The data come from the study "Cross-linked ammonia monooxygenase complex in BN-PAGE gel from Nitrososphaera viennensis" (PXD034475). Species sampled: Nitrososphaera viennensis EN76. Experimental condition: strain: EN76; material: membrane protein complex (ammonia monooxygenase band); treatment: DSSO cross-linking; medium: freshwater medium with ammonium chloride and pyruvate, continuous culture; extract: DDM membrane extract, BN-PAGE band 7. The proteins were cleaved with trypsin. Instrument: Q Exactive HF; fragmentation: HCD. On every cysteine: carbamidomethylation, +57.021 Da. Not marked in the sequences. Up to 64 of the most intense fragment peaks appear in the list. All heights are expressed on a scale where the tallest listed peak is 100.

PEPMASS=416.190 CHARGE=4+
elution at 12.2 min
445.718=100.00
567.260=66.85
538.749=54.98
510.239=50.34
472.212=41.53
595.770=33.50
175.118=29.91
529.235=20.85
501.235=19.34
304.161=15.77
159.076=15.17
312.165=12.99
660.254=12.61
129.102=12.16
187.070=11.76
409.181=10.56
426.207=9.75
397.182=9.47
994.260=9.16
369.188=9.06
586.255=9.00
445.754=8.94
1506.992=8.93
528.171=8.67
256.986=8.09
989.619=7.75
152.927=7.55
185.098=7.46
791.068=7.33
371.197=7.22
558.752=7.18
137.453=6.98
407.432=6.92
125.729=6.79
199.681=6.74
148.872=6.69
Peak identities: 175.118 y1 | 304.161 y2 | 445.718 y7++ | 510.239 y8++ | 538.749 y9++ | 567.260 y10++ | 595.770 y11++ | 472.212 b6 | 529.235 b7 | 586.255 b8 | 501.235 y8-H2O++ | 558.752 y10-NH3++ | 397.182 b5-H2O | 159.076 int(GE-CO) | 187.070 int(GE)
Proposed peptides:
1. KGGS[Formyl]GGGGGESRDDIER: 35%
Measured neutral mass: 1660.731 Da